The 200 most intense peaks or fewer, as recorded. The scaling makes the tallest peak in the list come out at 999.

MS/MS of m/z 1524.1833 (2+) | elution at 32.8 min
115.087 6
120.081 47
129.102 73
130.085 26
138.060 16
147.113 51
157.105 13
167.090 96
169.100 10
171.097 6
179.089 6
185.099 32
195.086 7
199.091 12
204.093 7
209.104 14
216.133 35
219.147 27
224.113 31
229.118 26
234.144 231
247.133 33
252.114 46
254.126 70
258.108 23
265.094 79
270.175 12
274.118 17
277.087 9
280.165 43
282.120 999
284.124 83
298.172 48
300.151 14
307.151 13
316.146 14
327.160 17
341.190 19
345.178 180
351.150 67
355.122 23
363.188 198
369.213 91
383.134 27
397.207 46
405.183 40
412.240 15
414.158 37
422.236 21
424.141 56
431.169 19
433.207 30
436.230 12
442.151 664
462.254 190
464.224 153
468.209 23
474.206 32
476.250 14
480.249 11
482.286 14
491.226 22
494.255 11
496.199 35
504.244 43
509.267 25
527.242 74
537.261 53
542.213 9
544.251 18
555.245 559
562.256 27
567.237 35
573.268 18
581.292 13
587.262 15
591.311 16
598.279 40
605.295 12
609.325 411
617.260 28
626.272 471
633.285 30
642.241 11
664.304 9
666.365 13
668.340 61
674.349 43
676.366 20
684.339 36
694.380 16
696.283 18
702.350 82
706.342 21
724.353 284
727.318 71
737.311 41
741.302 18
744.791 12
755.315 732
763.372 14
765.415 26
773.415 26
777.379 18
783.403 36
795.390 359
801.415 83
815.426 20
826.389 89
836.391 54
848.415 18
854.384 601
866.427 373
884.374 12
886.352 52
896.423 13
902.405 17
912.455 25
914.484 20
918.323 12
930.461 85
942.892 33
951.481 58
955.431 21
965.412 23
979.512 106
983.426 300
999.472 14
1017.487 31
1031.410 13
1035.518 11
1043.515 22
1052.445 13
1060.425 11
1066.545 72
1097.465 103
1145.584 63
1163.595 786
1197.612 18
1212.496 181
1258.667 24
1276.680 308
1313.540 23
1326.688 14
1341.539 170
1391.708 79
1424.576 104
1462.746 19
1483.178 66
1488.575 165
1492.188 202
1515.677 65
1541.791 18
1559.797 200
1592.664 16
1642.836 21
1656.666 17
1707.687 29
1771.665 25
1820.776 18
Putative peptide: (cam)-SHC(cam)IAEVENDEM(ox)PADLPSLAADFVESK (55%); SH(cam)C(cam)IAEVENDEM(ox)PADLPSLAADFVESK (20%); something unlisted (25%)
Measured neutral mass: 3046.352 Da
Peak labels (top candidate): 120.081 is imm. F, 129.102 is y1-H2O, 130.085 is y1-NH3, 147.113 is y1, 216.133 is y2-H2O, 229.118 is EV internal, 234.144 is y2, 254.126 is a2, 258.108 is AAD internal, 277.087 is EM(ox) internal, 282.120 is b2, 284.124 is PAD internal, 345.178 is y3-H2O, 363.188 is y3, 369.213 is PSLA internal, 397.207 is PADL internal, 414.158 is a3, 424.141 is b3-H2O, 433.207 is ADFV internal, 442.151 is b3, 462.254 is y4, 474.206 is C(cam)IAE internal, 581.292 is PADLPS internal, 591.311 is y5-H2O, 598.279 is a5, 609.325 is y5, 626.272 is b5, 706.342 is y6-H2O, 724.353 is y6, 727.318 is a6, 737.311 is b6-H2O, 755.315 is b6, 777.379 is y7-H2O, 795.390 is y7, 826.389 is a7, 848.415 is y8-H2O, 854.384 is b7, 866.427 is y8, 886.352 is b15++, 942.892 is b16++, 955.431 is a8, 965.412 is b8-H2O, 979.512 is y9, 983.426 is b8, 1066.545 is y10, 1097.465 is b9, 1145.584 is y11-H2O, 1163.595 is y11, 1212.496 is b10, 1258.667 is y12-H2O, 1276.680 is y12, 1313.540 is a11, 1341.539 is b11, 1391.708 is y13, 1424.576 is b12-CH4SO, 1462.746 is y14, 1488.575 is b12, 1492.188 is parent-CH4SO++, 1515.677 is parent-NH3++, 1541.791 is y15-H2O, 1559.797 is y15, 1592.664 is b14-CH4SO, 1642.836 is y16-CH4SO, 1656.666 is b14, 1707.687 is b15-CH4SO, 1820.776 is b16-CH4SO

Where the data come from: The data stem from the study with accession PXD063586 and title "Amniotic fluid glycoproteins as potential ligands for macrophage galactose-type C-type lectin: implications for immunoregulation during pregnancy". Organism of origin: Homo sapiens. Conditions of this sample: material: amniotic fluid. Cleaved with trypsin. The measurements were made on Orbitrap Exploris 480.